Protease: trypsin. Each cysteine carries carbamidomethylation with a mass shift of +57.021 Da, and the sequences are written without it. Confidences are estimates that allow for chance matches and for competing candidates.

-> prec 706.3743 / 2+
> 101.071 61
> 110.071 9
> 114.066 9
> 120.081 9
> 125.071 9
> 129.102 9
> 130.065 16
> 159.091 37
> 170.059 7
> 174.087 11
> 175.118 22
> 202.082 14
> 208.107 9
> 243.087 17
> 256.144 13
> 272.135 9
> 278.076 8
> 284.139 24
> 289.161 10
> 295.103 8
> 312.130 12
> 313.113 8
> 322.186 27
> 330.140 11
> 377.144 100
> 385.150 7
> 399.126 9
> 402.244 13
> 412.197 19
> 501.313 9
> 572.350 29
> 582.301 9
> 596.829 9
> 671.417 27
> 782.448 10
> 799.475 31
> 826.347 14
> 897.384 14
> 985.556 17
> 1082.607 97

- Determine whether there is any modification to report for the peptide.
  No reportable modification.

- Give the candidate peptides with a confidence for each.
  1) NSQPWQVAVINR (99%)

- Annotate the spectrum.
  101.071	Imm-Q
159.091	Imm-W
174.087	a2
175.118	y1
202.082	b2
256.144	internal PW-28
272.135	y2-17
284.139	internal PW
289.161	y2
312.130	b3-18
313.113	b3-17
330.140	b3
402.244	y3
412.197	internal QPW
501.313	y4
572.350	y5
582.301	internal PWQVA
671.417	y6
782.448	y7-17
799.475	y7
985.556	y8
1082.607	y9